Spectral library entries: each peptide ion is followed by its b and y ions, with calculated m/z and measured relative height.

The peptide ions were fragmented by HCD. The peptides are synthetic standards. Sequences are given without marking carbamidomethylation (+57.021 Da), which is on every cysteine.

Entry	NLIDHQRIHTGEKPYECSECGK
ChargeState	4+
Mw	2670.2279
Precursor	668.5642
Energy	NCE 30
| m/e | RelativeIntensity | annotation |
| ---: | ---: | ---: |
| 147.113 | 24 | y1 |
| 204.134 | 18 | y2 |
| 228.134 | 48 | b2 |
| 341.218 | 16 | b3 |
| 364.165 | 16 | y3 |
| 561.236 | 7 | y14³⁺ |
| 565.218 | 24 | y9²⁺ |
| 580.240 | 13 | y5 |
| 693.651 | 10 | y17³⁺ |
| 739.337 | 48 | y18³⁺ |
| 777.680 | 62 | y19³⁺ |
| 815.374 | 100 | y20³⁺ |
| 869.313 | 15 | y7 |
| 1129.429 | 28 | y9 |

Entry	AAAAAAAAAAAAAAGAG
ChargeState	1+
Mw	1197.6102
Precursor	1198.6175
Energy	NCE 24
| m/e | RelativeIntensity | annotation |
| ---: | ---: | ---: |
| 356.193 | 3 | b5 |
| 427.230 | 10 | b6 |
| 498.267 | 20 | b7 |
| 569.304 | 29 | b8 |
| 630.321 | 4 | y9 |
| 640.341 | 53 | b9 |
| 711.378 | 73 | b10 |
| 782.416 | 91 | b11 |
| 853.453 | 100 | b12 |
| 924.490 | 76 | b13 |
| 995.527 | 38 | b14 |
| 1052.548 | 38 | b15 |
| 1123.585 | 21 | b16 |

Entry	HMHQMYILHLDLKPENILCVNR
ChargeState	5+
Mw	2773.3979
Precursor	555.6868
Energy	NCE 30
| m/e | RelativeIntensity | annotation |
| ---: | ---: | ---: |
| 175.119 | 10 | y1 |
| 203.586 | 5 | b3²⁺ |
| 267.616 | 17 | b4²⁺ |
| 269.107 | 13 | b2 |
| 274.634 | 6 | y4²⁺ |
| 289.162 | 9 | y2 |
| 331.176 | 7 | y5²⁺ |
| 333.136 | 9 | b5²⁺ |
| 388.230 | 20 | y3 |
| 397.857 | 4 | b9³⁺ |
| 406.166 | 11 | b3 |
| 414.668 | 8 | b6²⁺ |
| 471.210 | 9 | b7²⁺ |
| 473.894 | 6 | b11³⁺ |
| 509.261 | 3 | y8²⁺ |
| 527.752 | 7 | b8²⁺ |
| 534.224 | 4 | b4 |
| 548.261 | 100 | y4 |
| 557.787 | 4 | y9²⁺ |
| 574.310 | 6 | y14³⁺ |
| 596.281 | 12 | b9²⁺ |
| 621.835 | 3 | y10²⁺ |
| 629.652 | 5 | b15³⁺ |
| 649.700 | 2 | y16³⁺ |
| 661.345 | 64 | y5 |
| 667.666 | 4 | b16³⁺ |
| 704.054 | 4 | y17³⁺ |
| 705.361 | 10 | b17³⁺ |
| 710.337 | 11 | b11²⁺ |
| 735.890 | 6 | y12²⁺ |
| 766.879 | 7 | b12²⁺ |
| 774.429 | 8 | y6 |
| 792.432 | 6 | y13²⁺ |
| 830.926 | 4 | b13²⁺ |
| 888.472 | 5 | y7 |
| 1054.496 | 4 | b8 |
| 1114.567 | 8 | y9 |

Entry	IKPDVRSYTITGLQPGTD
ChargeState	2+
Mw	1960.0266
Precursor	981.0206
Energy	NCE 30
| m/e | RelativeIntensity | annotation |
| ---: | ---: | ---: |
| 134.045 | 1 | y1 |
| 235.092 | 9 | y2 |
| 242.186 | 7 | b2 |
| 292.114 | 5 | y3 |
| 389.167 | 100 | y4 |
| 454.266 | 2 | b4 |
| 517.225 | 5 | y5 |
| 587.335 | 1 | b10²⁺ |
| 666.370 | 6 | b12²⁺ |
| 709.436 | 2 | b6 |
| 722.912 | 5 | b13²⁺ |
| 786.941 | 7 | b14²⁺ |
| 788.378 | 2 | y8 |
| 835.467 | 1 | b15²⁺ |
| 860.431 | 2 | y16²⁺ |
| 914.502 | 2 | b17²⁺ |
| 924.479 | 2 | y17²⁺ |
| 959.531 | 2 | b8 |
| 1060.579 | 2 | b9 |
| 1173.663 | 6 | b10 |
| 1274.710 | 3 | b11 |
| 1408.707 | 1 | y13 |
| 1444.816 | 9 | b13 |
| 1507.775 | 4 | y14 |
| 1572.874 | 38 | b14 |
| 1719.855 | 6 | y16 |

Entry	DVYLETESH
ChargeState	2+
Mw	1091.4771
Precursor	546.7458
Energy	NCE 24
| m/e | RelativeIntensity | annotation |
| ---: | ---: | ---: |
| 156.077 | 16 | y1 |
| 215.103 | 60 | b2 |
| 243.109 | 13 | y2 |
| 301.624 | 1 | y5²⁺ |
| 358.167 | 2 | y6²⁺ |
| 372.151 | 7 | y3 |
| 378.166 | 52 | b3 |
| 439.698 | 62 | y7²⁺ |
| 473.199 | 31 | y4 |
| 489.232 | 3 | y8²⁺ |
| 491.250 | 9 | b4 |
| 602.242 | 87 | y5 |
| 620.293 | 3 | b5 |
| 715.326 | 72 | y6 |
| 721.340 | 1 | b6 |
| 878.389 | 100 | y7 |

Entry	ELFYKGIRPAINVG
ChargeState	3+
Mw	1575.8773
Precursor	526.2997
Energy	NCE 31
| m/e | RelativeIntensity | annotation |
| ---: | ---: | ---: |
| 175.108 | 14 | y2 |
| 243.134 | 13 | b2 |
| 289.151 | 1 | y3 |
| 390.202 | 9 | b3 |
| 553.266 | 1 | b4 |
| 588.332 | 10 | b10²⁺ |
| 644.874 | 24 | b11²⁺ |
| 667.883 | 1 | y12²⁺ |
| 681.361 | 1 | b5 |
| 701.896 | 100 | b12²⁺ |
| 724.425 | 1 | y13²⁺ |
| 738.382 | 1 | b6 |
| 751.430 | 2 | b13²⁺ |
| 1007.567 | 2 | b8 |
| 1288.741 | 1 | b11 |

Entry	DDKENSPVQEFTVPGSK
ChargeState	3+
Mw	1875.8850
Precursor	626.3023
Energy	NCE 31
| m/e | RelativeIntensity | annotation |
| ---: | ---: | ---: |
| 147.113 | 2 | y1 |
| 231.061 | 3 | b2 |
| 234.145 | 2 | y2 |
| 291.166 | 4 | y3 |
| 345.140 | 3 | b6²⁺ |
| 359.156 | 2 | b3 |
| 368.205 | 3 | y7²⁺ |
| 388.219 | 100 | y4 |
| 393.667 | 12 | b7²⁺ |
| 443.201 | 3 | b8²⁺ |
| 487.287 | 13 | y5 |
| 496.756 | 2 | y9²⁺ |
| 507.230 | 2 | b9²⁺ |
| 571.752 | 4 | b10²⁺ |
| 588.335 | 21 | y6 |
| 594.817 | 3 | y11²⁺ |
| 602.242 | 5 | b5 |
| 638.333 | 1 | y12²⁺ |
| 689.274 | 35 | b6 |
| 735.404 | 25 | y7 |
| 786.326 | 1 | b7 |
| 864.446 | 25 | y8 |
| 885.395 | 13 | b8 |
| 992.505 | 17 | y9 |
| 1013.453 | 3 | b9 |
| 1091.573 | 1 | y10 |
| 1142.496 | 3 | b10 |